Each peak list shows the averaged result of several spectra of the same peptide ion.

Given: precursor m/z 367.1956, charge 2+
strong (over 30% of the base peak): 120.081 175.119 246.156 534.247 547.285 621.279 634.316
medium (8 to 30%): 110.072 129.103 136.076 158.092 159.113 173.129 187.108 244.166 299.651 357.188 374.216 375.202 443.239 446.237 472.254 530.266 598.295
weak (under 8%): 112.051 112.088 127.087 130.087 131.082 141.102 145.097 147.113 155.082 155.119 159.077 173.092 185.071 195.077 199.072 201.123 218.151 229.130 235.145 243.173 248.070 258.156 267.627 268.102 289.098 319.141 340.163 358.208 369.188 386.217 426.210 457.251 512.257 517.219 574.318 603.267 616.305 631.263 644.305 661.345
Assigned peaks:
* 175.119 = y(1) +R
* 246.156 = y(2) +A
* 375.202 = y(3) +E
* 446.237 = y(4) +A
* 547.285 = y(5) +T
* 634.316 = y(6) +S
* 187.108 = b(2) +VS
* 158.092 = y(1)-NH3
* 229.130 = y(2)-NH3
* 357.188 = y(3)-H2O
* 616.305 = y(6)-H2O
* 159.113 = a(2)
* 145.097 = int. TA-CO
* 155.082 = int. TA-H2O
* 173.092 = int. TA
* 112.088 = Imm-R-NH3
Candidate peptides:
1. VSTAEAR, probability 99%
PTMs: none; Formula: C29H52N10O12; Monoisotopic mass: 732.3766 Da; Protein match: Homoserine kinase (thrB, P00547); Order not shown by the fragments: none

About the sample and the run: Species of origin: Escherichia coli. Fragmentation | HCD.